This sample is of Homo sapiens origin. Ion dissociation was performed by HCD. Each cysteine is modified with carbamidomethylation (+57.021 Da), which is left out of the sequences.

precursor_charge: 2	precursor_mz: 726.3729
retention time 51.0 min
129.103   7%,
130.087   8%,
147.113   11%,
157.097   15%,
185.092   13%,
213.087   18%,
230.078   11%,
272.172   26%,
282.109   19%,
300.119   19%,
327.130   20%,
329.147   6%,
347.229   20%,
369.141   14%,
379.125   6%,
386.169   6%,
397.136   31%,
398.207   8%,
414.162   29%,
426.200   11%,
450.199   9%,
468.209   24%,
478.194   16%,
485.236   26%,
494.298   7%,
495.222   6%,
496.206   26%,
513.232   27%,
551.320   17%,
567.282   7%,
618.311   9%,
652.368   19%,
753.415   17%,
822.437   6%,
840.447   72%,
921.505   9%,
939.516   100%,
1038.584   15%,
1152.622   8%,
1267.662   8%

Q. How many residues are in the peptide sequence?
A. 14 residues in total.

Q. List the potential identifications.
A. SPDNVVSTTGFSIK
Confidence in the match: high, 99%

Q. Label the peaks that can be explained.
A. 939.52 = y9 | 840.45 = y8 | 397.14 = b4-NH3 | 414.16 = b4 | 513.23 = b5 | 485.24 = a5 | 496.21 = b5-NH3 | 347.23 = y3 | 327.13 = internal PDN | 282.11 = b3-H2O | 300.12 = b3 | 652.37 = y6 | 213.09 = internal PD | 753.42 = y7 | 551.32 = y5 | 1038.58 = y10 | 157.10 = a2 | 185.09 = b2 | 426.20 = internal PDNV | 230.08 = internal DN | 147.11 = y1 | 921.51 = y9-H2O | 1152.62 = y11 | 1267.66 = y12 | 130.09 = y1-NH3 | 129.10 = y1-H2O | 494.30 = y4 | 329.15 = internal DNV | 495.22 = b5-H2O | 386.17 = a4 | 822.44 = y8-H2O